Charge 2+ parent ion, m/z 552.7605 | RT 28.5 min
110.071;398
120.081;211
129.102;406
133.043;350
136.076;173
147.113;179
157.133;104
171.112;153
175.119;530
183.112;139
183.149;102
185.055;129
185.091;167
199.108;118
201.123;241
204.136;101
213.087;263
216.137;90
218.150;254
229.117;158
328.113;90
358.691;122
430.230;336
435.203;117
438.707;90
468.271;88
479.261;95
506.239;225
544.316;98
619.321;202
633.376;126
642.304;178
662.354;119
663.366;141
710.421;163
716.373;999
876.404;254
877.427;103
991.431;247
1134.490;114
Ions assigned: 175.12 [y(1)], 435.20 [y(3)], 506.24 [y(4)], 619.32 [y(5)], 716.37 [y(6)], 358.69 [y(6)++], 876.40 [y(7)], 438.71 [y(7)++], 991.43 [y(8)], 229.12 [b(2)], 201.12 [a(2)], 133.04 [imm. C(cam)]
Possible sequences:
- LDC(cam)PLAMER [0.99]
Modified residues: carbamidomethylation on C3 | Formula: C45H77N13O15S2 | Calculated monoisotopic mass: 1103.5104 Da | Matched intensity: 43% | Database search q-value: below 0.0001 | Protein's organism: Bos taurus | Neutral mass: 1103.506 Da | Order not shown by the fragments: M7-E8

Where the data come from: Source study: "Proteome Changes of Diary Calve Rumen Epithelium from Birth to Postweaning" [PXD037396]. The sample under study is from Bos taurus. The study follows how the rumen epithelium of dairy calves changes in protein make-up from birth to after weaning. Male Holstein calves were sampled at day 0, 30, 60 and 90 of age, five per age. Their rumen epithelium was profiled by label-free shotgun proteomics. Sample details: strain: Holstein; material: rumen epithelium. The peptides come from proteins digested with trypsin. Mass spectrometer Q Exactive HF, fragmentation HCD.